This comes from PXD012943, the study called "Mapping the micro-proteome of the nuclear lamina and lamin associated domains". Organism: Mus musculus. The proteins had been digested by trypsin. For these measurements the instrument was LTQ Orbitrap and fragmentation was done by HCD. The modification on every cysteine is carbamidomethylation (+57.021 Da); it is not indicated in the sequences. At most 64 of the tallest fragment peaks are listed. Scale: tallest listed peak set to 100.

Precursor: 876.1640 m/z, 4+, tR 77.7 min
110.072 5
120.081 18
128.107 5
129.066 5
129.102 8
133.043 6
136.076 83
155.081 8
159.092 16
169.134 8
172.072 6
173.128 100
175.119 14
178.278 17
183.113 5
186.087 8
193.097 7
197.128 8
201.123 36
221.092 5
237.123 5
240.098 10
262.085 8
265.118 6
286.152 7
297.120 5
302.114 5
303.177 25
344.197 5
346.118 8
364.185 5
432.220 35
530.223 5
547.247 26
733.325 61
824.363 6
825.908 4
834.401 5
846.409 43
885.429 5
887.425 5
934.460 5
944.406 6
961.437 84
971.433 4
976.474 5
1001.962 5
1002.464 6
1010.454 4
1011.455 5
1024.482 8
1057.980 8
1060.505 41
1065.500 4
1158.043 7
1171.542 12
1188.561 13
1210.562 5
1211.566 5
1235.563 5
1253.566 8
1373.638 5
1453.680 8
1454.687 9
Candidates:
- TVYTGIDHHWKDPVFATCGQQVDIWDEQR [99%]
Modified residues: only the fixed ones; Monoisotopic mass: 3500.6208 Da; Precursor mass error: +1.7 ppm; Intensity explained: 83%; Bond coverage: 17 of 28; Protein: DDB1- and CUL4-associated factor 13 (Dcaf13, Q6PAC3); Position in protein: 157-185; Order taken from the database: T1-V2, T4-H8, K11-D12, P13-A16, T17-C18, G19-Q20
Assignments:
* 173.128 = a2
* 961.437 = y7
* 136.076 = imm(Y)
* 733.325 = y5
* 846.409 = y6
* 1060.505 = y8
* 201.123 = b2
* 432.220 = y3
* 547.247 = y4
* 303.177 = y2
* 120.081 = imm(F)
* 159.092 = imm(W)
* 175.119 = y1
* 1188.561 = y9
* 1171.542 = y9-NH3
* 1454.687 = b12 iso1
* 169.134 = int PV-CO
* 346.118 = int CGQ
* 186.087 = int GQ
* 1453.680 = b12
* 1024.482 = b9
* 262.085 = int TC
* 197.128 = int PV
* 286.152 = y2-NH3
* 133.043 = imm(C(cam))
* 265.118 = y4-H2O²⁺
* 944.406 = y7-NH3
* 976.474 = b17-NH3²⁺
* 1211.566 = b10 iso1
* 183.113 = b2-H2O
* 1373.638 = y11
* 934.460 = b16²⁺
* 1210.562 = b10
* 344.197 = int PVF
* 887.425 = b8
* 110.072 = imm(H)
* 302.114 = int WD
* 364.185 = b3
* 530.223 = y4-NH3